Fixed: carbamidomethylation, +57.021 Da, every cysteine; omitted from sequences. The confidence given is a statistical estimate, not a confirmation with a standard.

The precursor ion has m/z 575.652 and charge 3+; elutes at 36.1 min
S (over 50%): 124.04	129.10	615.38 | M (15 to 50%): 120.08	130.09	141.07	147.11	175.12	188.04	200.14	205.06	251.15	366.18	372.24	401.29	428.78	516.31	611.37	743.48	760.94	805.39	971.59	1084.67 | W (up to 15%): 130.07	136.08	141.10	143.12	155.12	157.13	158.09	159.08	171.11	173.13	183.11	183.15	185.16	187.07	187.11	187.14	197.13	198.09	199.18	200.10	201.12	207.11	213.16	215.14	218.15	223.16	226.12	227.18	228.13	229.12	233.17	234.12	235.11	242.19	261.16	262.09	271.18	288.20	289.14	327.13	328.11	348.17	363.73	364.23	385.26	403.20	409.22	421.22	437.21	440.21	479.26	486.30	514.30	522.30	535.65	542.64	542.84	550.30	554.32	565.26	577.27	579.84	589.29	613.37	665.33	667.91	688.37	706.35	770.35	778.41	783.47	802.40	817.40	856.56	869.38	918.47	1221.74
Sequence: GM[+15.9949]GELHLDIKVDILR
Certainty: very high, 99%
Alternatives: none in contention
Theoretical neutral mass: 1723.9291 Da
Bond coverage: 13 of 14
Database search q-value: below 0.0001
Protein: Elongation factor G (fusA, B6ENH1)
Position in protein: 449-463
Organism: Aliivibrio salmonicida
Observed mass: 1723.934 Da
Assignments: b2-CH4SO (141.07) | y1-NH3 (158.09) | y1 (175.12) | b3-CH4SO (198.09) | b2 (205.06) | b3 (262.09) | y2-NH3 (271.18) | y2 (288.20) | b4-CH4SO (327.13) | y6-NH3++ (363.73) | LHL internal (364.23) | HLD internal (366.18) | y6++ (372.24) | y3 (401.29) | y7++ (428.78) | GELH internal (437.21) | b5-CH4SO (440.21) | LHLD internal (479.26) | y8++ (486.30) | y4 (516.31) | y9++ (542.84) | precursor-CH4SO+++ (554.32) | b6-CH4SO (577.27) | y10++ (611.37) | y5 (615.38) | y11++ (667.91) | y6 (743.48) | y13++ (760.94) | b8-CH4SO (805.39) | y7 (856.56) | b8 (869.38) | b9-CH4SO (918.47) | y8 (971.59) | y9 (1084.67) | y10 (1221.74)

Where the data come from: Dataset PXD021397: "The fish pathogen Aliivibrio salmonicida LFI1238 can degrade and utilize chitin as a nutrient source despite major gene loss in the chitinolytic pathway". Sample origin: Aliivibrio salmonicida LFI1238. The study tests whether the fish pathogen Aliivibrio salmonicida LFI1238 can degrade and use chitin despite gene decay in its chitinolytic pathway. Proteomics was done on cultures grown on beta-chitin as the sole carbon source, split into supernatant, cell pellet and substrate-bound fractions, to detect the chitinase and lytic polysaccharide monooxygenases. The sample: strain: LFI1238; medium: minimal medium with 1% beta-chitin as sole carbon source; time: mid-exponential phase. Cleaved with trypsin. Mass spectrometer: Q Exactive. Fragmentation method: HCD.